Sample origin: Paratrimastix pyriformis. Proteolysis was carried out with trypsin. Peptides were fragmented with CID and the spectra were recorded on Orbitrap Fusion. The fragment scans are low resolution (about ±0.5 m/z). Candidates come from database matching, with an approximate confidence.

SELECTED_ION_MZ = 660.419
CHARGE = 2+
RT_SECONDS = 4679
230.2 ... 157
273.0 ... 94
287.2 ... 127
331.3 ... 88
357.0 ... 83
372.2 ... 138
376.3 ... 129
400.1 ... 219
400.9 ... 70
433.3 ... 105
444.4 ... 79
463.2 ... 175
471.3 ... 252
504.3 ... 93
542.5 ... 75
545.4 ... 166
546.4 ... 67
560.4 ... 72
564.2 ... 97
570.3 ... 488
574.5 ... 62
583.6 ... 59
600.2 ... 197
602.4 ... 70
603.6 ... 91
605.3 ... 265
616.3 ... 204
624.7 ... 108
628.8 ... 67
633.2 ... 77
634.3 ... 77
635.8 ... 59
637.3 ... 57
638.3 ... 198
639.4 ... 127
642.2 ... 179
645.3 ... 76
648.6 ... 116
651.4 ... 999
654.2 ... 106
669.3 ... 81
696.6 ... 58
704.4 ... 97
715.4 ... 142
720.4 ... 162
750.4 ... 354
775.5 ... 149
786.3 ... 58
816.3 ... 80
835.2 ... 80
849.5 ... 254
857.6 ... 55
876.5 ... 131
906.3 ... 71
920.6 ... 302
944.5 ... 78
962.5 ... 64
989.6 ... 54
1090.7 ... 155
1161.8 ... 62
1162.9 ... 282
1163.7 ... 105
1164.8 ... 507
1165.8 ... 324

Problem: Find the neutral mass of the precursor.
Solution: Mass (neutral) 1318.823 Da, computed as (m/z − 1.00728) × 2.

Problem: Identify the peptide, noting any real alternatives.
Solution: [TMT6plex]-TLTAVTAGK[TMT6plex]
Chance of being right: 99%
Other contenders: none

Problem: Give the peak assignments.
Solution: y1 at 376.3 | y2 at 433.3 | y3 at 504.3 | y4 at 605.3 | y5 at 704.4 | y6 at 775.5 | y7 at 876.5 | y8 at 989.6 | b1 at 331.3 | b3 at 545.4 | b4 at 616.3 | b5 at 715.4 | b6 at 816.3 | b8 at 944.5 | precursor-H2O(2+) at 651.4 | b3 iso1 at 546.4

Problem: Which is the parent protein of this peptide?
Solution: 26S proteasome non-ATPase regulatory subunit 12 (PAPYR_10374, A0ABQ8U633), residues 96 to 104.

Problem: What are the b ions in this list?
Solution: b1, b3, b4, b5, b6 and b8.